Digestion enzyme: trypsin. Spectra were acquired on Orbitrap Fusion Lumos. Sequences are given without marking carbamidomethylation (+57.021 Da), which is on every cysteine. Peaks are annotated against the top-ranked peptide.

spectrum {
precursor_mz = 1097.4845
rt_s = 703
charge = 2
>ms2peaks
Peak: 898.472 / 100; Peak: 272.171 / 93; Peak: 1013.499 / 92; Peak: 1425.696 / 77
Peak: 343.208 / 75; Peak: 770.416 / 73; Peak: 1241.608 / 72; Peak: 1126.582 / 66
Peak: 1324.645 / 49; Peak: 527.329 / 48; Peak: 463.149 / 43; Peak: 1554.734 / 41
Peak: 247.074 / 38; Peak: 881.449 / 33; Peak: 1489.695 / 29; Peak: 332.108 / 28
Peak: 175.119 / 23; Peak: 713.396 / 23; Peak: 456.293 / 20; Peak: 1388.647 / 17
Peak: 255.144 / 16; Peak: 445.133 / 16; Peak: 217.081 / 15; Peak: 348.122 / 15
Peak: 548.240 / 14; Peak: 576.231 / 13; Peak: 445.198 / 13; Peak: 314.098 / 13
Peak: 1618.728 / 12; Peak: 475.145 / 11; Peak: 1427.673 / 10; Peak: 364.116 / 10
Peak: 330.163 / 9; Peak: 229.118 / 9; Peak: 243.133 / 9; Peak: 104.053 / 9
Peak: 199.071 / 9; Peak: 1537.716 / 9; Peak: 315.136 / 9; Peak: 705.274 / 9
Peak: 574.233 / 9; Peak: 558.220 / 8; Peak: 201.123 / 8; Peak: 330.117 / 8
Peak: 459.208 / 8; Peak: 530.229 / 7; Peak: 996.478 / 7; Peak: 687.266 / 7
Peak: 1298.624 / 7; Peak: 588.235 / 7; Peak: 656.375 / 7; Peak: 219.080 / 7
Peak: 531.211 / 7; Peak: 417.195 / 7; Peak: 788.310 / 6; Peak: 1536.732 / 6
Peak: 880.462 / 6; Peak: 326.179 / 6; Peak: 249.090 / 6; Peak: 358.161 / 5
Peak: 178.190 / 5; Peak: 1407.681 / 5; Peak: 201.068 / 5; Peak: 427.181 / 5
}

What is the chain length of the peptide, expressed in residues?
20 amino acid residues.

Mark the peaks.
| m/z | ion |
|---|---|
| 104.053 | Imm-M |
| 175.119 | y_1 |
| 199.071 | DT-H2O internal |
| 201.123 | DL-CO internal |
| 217.081 | DT internal |
| 219.080 | a_2 |
| 229.118 | DL internal |
| 243.133 | LE internal |
| 247.074 | b_2 |
| 249.090 | TM[+15.9949] internal |
| 255.144 | y_2-NH3 |
| 272.171 | y_2 |
| 314.098 | DTD-H2O internal |
| 326.179 | y_3-NH3 |
| 330.163 | TDL internal |
| 332.108 | DTD internal |
| 343.208 | y_3 |
| 348.122 | b_3 |
| 358.161 | DLE internal |
| 364.116 | TM[+15.9949]D internal |
| 456.293 | y_4 |
| 459.208 | TDLE internal |
| 463.149 | b_4 |
| 527.329 | y_5 |
| 548.240 | a_5 |
| 558.220 | b_5-H2O |
| 576.231 | b_5 |
| 656.375 | y_6 |
| 687.266 | b_6-H2O |
| 705.274 | b_6 |
| 713.396 | y_7 |
| 770.416 | y_8 |
| 788.310 | b_7-H2O |
| 880.462 | y_9-H2O |
| 881.449 | y_9-NH3 |
| 898.472 | y_9 |
| 996.478 | y_10-NH3 |
| 1013.499 | y_10 |
| 1126.582 | y_11 |
| 1241.608 | y_12 |
| 1324.645 | y_13-CH4SO |
| 1388.647 | y_13 |
| 1425.696 | y_14-CH4SO |
| 1489.695 | y_14 |
| 1554.734 | y_15-CH4SO |
| 1618.728 | y_15 |

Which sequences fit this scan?
MDTDLETM[+15.9949]DLDQGGEALAPR
How sure: 99%

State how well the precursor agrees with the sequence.
-1.0 ppm, based on a calculated m/z of 1097.4856.

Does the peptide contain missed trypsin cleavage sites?
It has none.